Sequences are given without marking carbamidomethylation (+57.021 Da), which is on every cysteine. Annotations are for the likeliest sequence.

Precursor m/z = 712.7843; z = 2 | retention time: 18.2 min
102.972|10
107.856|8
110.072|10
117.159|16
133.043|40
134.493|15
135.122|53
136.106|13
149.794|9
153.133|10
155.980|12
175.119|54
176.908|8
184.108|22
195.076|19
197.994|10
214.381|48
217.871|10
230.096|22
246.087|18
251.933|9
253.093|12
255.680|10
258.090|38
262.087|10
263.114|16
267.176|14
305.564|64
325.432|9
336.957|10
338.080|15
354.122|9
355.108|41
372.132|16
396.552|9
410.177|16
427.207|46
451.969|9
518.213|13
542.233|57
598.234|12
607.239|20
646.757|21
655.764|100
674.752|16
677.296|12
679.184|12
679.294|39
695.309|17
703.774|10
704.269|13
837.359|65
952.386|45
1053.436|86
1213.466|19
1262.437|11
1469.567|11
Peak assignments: 110.072 -> imm. H, 133.043 -> imm. C(cam), 135.122 -> y1-H2O, 136.106 -> y1-NH3, 153.133 -> y1, 184.108 -> a2, 195.076 -> b2-NH3, 230.096 -> int PC-CO, 253.093 -> int HD, 258.090 -> int PC, 262.087 -> int CT, 267.176 -> y2, 354.122 -> b3-H2O, 355.108 -> b3-NH3, 372.132 -> b3, 410.177 -> y3-NH3, 427.207 -> y3, 518.213 -> y9-H2O++, 542.233 -> y4, 598.234 -> y10-H2O++, 607.239 -> y10++, 646.757 -> y11-H2O++, 655.764 -> y11++, 679.294 -> y5, 703.774 -> precursor-H2O++, 704.269 -> precursor-NH3++, 837.359 -> y7, 952.386 -> y8, 1053.436 -> y9, 1213.466 -> y10
Putative peptide: NPCTDGTHDCNK(+6)
Probability: 99%
Precursor mass error: -0.8 ppm | Explained intensity: 67% | Protein: Thrombospondin-1 (Thbs1, P35441) | Precursor neutral mass: 1423.554 Da | Residues the ladder does not order: G6-T7

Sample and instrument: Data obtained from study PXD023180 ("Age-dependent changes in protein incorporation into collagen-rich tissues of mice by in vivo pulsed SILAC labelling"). The sample was taken from Mus musculus. Sample details: treatment: pulsed SILAC heavy lysine diet. Protease used: trypsin. Which fragmentation method? HCD.